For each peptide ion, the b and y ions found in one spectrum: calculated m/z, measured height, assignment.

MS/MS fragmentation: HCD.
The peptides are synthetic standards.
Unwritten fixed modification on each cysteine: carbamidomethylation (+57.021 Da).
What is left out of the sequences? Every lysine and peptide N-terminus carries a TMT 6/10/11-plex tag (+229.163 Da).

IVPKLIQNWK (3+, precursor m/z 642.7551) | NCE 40
343.254 999 b1
376.276 410 y1
442.323 829 b2
448.820 280 b4++
505.362 330 b5++
561.904 230 b6++
562.355 250 y2
625.934 100 b7++
676.398 320 y3
682.955 190 b8++
694.445 60 y7++
742.971 819 y8++
775.995 30 b9++
792.505 240 y9++
804.457 340 y4
896.633 40 b4
917.541 200 y5
1009.717 50 b5
1030.625 160 y6
1122.802 20 b6
1484.935 50 y8

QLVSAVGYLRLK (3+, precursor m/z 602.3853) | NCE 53
358.229 999 b1
376.276 589 y1
471.313 559 b2
489.360 300 y2
570.381 240 b3
618.387 20 y9++
645.461 10 y3
657.413 270 b4
728.450 120 b5
758.545 10 y4
827.519 30 b6
884.540 60 b7
978.630 30 y6
1077.698 10 y7
1148.735 20 y8
1235.767 30 y9
1334.836 10 y10

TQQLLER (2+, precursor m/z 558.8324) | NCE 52
175.119 999 y1
304.162 130 y2
331.218 390 b1
417.246 60 y3
459.276 649 b2
530.330 50 y4
587.335 539 b3
658.388 20 y5
700.419 60 b4
786.447 10 y6

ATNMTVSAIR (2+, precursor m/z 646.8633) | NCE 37
175.119 999 y1
288.203 60 y2
301.207 370 b1
359.240 80 y3
402.255 160 b2
446.272 100 y4
516.298 330 b3
545.341 100 y5
748.386 549 b5
777.429 130 y7
847.455 280 b6
891.472 230 y8
934.487 380 b7
992.519 450 y9
1005.524 340 b8
1118.608 220 b9

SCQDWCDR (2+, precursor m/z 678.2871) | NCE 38
175.119 759 y1
290.146 70 y2
317.202 120 b1
450.177 50 y3
477.233 100 b2
605.291 100 b3
636.256 869 y4
720.318 999 b4
751.283 50 y5
879.341 40 y6
906.398 130 b5
1039.372 70 y7
1066.428 40 b6
1181.455 170 b7

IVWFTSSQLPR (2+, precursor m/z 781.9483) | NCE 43
175.119 200 y1
272.172 360 y2
343.254 999 b1
385.256 80 y3
442.323 519 b2
513.314 40 y4
628.402 200 b3
687.378 50 y6
775.470 90 b4
788.426 60 y7
876.518 40 b5
935.495 50 y8
963.550 20 b6
1050.582 10 b7
1121.574 40 y9
1220.642 30 y10
1388.778 20 b10

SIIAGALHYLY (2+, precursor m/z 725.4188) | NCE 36
295.165 10 y2
317.202 30 b1
430.286 60 b2
496.808 340 b8++
543.370 90 b3
578.340 70 b9++
595.287 20 y4
614.407 80 b4
634.882 20 b10++
671.429 220 b5
742.466 769 b6
855.550 999 b7
992.609 20 b8

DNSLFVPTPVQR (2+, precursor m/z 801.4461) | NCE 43
175.119 709 y1
303.178 120 y2
345.197 579 b1
402.246 30 y3
459.240 290 b2
499.299 310 y4
546.272 719 b3
600.346 30 y5
659.356 959 b4
697.399 430 y6
796.468 130 y7
806.425 999 b5
905.493 330 b6
943.536 130 y8
1002.546 10 b7
1056.620 50 y9
1103.593 30 b8
1143.652 50 y10
1257.695 170 y11

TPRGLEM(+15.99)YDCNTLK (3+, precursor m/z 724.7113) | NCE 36
292.690 151 b3++
321.200 15 b4++
331.218 303 b1
376.276 999 y1
377.742 30 b5++
428.271 348 b2
432.744 30 y5++
442.264 469 b6++
489.360 681 y2
515.781 91 b7++
584.372 30 b3
590.407 500 y3
597.313 30 b8++
641.393 15 b4
654.826 439 b9++
704.450 379 y4
734.842 45 b10++
791.863 106 b11++
842.387 61 b12++
864.481 939 y5
883.520 136 b6
898.929 45 b13++
921.458 106 y13++
979.508 257 y6
1142.571 136 y7
1289.607 30 y8
1308.646 45 b9

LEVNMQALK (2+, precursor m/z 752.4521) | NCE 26
343.254 869 b1
376.276 999 y1
472.297 599 b2
489.360 330 y2
560.397 320 y3
571.365 390 b3
685.408 280 b4
688.456 210 y4
816.449 140 b5
819.496 180 y5
933.539 400 y6
944.507 300 b6
1015.544 370 b7
1032.607 440 y7
1128.628 400 b8
1161.650 470 y8

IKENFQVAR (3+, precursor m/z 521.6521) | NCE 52
175.119 999 y1
246.156 140 y2
343.254 240 b1
345.224 90 y3
350.760 160 b2++
415.281 260 b3++
472.302 440 b4++
473.283 60 y4
545.837 40 b5++
609.866 10 b6++
620.352 50 y5
734.394 70 y6
863.437 30 y7
943.598 20 b4

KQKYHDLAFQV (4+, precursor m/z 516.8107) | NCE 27
118.086 80 y1
246.145 30 y2
393.213 10 y3
458.294 30 b5+++
496.636 190 b6+++
534.331 200 b7+++
558.010 999 b8+++
607.033 629 b9+++
649.719 360 b10+++
836.511 30 b8++
910.045 20 b9++